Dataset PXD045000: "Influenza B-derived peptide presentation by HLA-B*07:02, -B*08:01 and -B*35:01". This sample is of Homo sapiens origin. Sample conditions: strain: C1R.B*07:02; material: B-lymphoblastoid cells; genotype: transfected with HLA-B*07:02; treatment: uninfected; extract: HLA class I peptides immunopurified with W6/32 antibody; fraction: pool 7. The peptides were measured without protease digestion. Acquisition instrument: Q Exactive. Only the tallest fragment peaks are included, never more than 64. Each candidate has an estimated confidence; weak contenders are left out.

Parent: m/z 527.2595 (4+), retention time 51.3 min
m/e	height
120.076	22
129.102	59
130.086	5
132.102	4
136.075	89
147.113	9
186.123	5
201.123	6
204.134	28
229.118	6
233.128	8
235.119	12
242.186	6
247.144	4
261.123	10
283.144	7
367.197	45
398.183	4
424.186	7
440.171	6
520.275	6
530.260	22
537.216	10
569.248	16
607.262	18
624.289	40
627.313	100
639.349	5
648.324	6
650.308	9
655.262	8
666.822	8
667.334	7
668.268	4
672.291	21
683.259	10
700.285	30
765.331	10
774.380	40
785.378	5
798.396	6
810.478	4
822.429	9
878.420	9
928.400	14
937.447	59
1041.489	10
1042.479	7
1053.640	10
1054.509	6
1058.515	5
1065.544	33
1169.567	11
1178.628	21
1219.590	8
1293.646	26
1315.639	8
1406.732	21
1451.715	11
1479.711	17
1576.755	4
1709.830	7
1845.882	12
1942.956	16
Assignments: y5+ = 627.313, imm. Y = 136.075, y1-H2O+ = 129.102, y7+ = 937.447, y3+ = 367.197, y6+ = 774.380, y8+ = 1065.544, b6+ = 700.285, y2+ = 204.134, y10+ = 1293.646, y4+ = 530.260, y9+ = 1178.628, a6+ = 672.291, y11+ = 1406.732, b12+ = 1479.711, y16+ = 1942.956, b5+ = 569.248, b8+ = 928.400, int PH = 235.119, y15+ = 1845.882, a12+ = 1451.715, b10+ = 1169.567, b9+ = 1041.489, b2+ = 261.123, b6-NH3+ = 683.259, int PHNGMI = 650.308, y1+ = 147.113, a2+ = 233.128, b11++ = 666.822, int PYY = 424.186, int LK = 242.186, y16+++ = 648.324, int DLKY = 520.275, int ID = 229.118, int HNGM = 440.171, int ID-CO = 201.123, y2-H2O+ = 186.123, y1-NH3+ = 130.086, b3+ = 398.183, b13+ = 1576.755
Proposed sequence: YPHNGMIDLKYFPYYGK (confidence 0.99)
Elemental formula: C102H140N22O25S | Calculated mass: 2105.0081 Da | Bonds covered: 15 of 16 | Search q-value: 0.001 | From protein: Sodium/potassium-transporting ATPase subunit beta-3 (ATP1B3, P54709) | Position in protein: 204-220 | Organism: Homo sapiens | Neutral mass: 2105.009 Da